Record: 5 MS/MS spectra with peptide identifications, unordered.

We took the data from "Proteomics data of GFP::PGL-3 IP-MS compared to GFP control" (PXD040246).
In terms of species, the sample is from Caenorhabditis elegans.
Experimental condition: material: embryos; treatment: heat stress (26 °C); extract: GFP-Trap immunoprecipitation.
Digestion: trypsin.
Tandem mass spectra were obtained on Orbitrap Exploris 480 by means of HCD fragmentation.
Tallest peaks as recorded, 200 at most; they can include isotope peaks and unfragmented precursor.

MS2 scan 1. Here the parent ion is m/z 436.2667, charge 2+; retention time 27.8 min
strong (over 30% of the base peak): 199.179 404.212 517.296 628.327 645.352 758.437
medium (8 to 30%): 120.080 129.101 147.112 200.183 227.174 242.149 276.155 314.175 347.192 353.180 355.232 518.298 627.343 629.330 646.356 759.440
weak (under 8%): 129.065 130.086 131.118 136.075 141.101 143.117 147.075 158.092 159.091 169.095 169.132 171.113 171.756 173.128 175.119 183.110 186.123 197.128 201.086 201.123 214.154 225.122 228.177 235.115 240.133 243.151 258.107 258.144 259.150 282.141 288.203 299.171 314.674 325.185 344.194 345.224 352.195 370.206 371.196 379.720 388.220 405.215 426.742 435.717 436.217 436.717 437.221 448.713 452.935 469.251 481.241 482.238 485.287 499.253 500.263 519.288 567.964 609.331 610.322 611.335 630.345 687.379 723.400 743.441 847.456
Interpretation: LLQLGAEK
Confidence: 0.99
PTMs: none
Formula: C39H70N10O12
Matched peaks: int. GA (129.065) | y1-H2O (129.101) | y1-NH3 (130.086) | int. LG-CO (143.117) | y1 (147.112) | int. LG (171.113) | a2 (199.179) | a2 13C (200.183) | int. AE (201.086) | int. LQ-CO (214.154) | b2 (227.174) | b2 13C (228.177) | int. LQ (242.149) | int. LQ 13C (243.151) | int. GAE (258.107) | y2-H2O (258.144) | y5²⁺ (259.150) | y2 (276.155) | int. QLG (299.171) | y6-H2O²⁺ (314.175) | y6-H2O²⁺ 13C (314.674) | y3 (347.192) | b3 (355.232) | int. QLGA (370.206) | y7²⁺ (379.720) | y4 (404.212) | y4 13C (405.215) | y5 (517.296) | y5 13C (518.298) | y6-H2O (627.343) | y6-NH3 (628.327) | y6-NH3 13C (629.330) | y6 (645.352) | y6 13C (646.356) | y7 (758.437) | y7 13C (759.440)

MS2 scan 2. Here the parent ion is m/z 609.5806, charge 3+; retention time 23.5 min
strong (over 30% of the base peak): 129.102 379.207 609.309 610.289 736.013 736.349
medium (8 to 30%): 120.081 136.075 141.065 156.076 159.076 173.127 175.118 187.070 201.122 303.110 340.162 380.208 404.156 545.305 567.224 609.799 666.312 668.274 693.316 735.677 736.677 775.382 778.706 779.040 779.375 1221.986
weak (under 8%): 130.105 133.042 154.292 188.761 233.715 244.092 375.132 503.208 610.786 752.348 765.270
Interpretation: GEVC[Carbamidomethyl]DLNEQNTYTM[Oxidation]H
Confidence: 0.90
PTMs: carbamidomethylation on C4 and oxidation on M14
Formula: C73H111N21O30S2
Matched peaks: imm. C(cam) (133.042) | imm. Y (136.075) | y1 (156.076) | a2 (159.076) | b2 (187.070) | y2 (303.110) | y3-CH4SO (340.162) | int. VC[Carbamidomethyl]D (375.132) | y3 (404.156) | y4 (567.224) | y5 (668.274) | y6-NH3 (765.270)

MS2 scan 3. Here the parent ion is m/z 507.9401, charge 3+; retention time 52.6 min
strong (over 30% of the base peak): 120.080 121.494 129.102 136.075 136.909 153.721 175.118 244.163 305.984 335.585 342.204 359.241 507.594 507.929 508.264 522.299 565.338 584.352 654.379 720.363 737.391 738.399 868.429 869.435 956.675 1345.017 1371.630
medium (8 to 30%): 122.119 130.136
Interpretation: QILDLAMSQYAIR
Confidence: 0.90
PTMs: none
Formula: C67H112N18O20S
Matched peaks: imm. Y (136.075) | y1 (175.118) | y3 (359.241) | y4 (522.299) | b6 (654.379) | y6-NH3 (720.363) | y6 (737.391) | y6 13C (738.399) | y7 (868.429) | y7 13C (869.435)

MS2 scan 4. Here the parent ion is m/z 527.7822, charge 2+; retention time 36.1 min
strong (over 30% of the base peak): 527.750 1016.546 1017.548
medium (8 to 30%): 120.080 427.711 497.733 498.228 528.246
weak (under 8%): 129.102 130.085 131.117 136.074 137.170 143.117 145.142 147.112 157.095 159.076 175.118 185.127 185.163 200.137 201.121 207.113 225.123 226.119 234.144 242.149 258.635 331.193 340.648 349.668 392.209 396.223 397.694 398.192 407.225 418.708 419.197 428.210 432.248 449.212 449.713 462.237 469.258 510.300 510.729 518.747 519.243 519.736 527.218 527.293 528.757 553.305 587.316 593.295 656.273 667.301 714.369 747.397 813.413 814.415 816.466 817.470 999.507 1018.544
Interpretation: IQSFFTPSK
Confidence: 0.85
Alternatives: something else, 0.15
PTMs: none
Formula: C50H75N11O14
Matched peaks: imm. F (120.080) | y1-H2O (129.102) | y1-NH3 (130.085) | y1 (147.112) | b2-NH3 (225.123) | y2 (234.144) | b2 (242.149) | y3 (331.193) | y4 (432.248) | y8-H2O²⁺ (462.237) | y7 (813.413) | y7 13C (814.415)

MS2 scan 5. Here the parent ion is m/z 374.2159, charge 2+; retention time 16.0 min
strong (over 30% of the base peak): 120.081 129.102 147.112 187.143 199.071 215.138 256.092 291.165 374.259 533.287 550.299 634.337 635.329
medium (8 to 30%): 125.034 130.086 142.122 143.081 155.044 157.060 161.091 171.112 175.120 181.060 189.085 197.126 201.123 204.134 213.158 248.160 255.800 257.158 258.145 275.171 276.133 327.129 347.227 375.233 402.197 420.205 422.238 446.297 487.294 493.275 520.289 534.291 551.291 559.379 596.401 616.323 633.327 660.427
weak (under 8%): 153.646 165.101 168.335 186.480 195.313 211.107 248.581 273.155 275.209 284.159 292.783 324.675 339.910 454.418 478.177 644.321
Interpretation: ITLESGK
Confidence: 0.98
PTMs: none
Formula: C32H58N8O12
Matched peaks: y1-H2O (129.102) | y1-NH3 (130.086) | y1 (147.112) | a2 (187.143) | b2-H2O (197.126) | y2 (204.134) | b2 (215.138) | y5-H2O²⁺ (258.145) | y3-H2O (273.155) | y3 (291.165) | y4-H2O (402.197) | y4 (420.205) | y5 (533.287) | y5 13C (534.291) | y6-H2O (616.323) | y6 (634.337)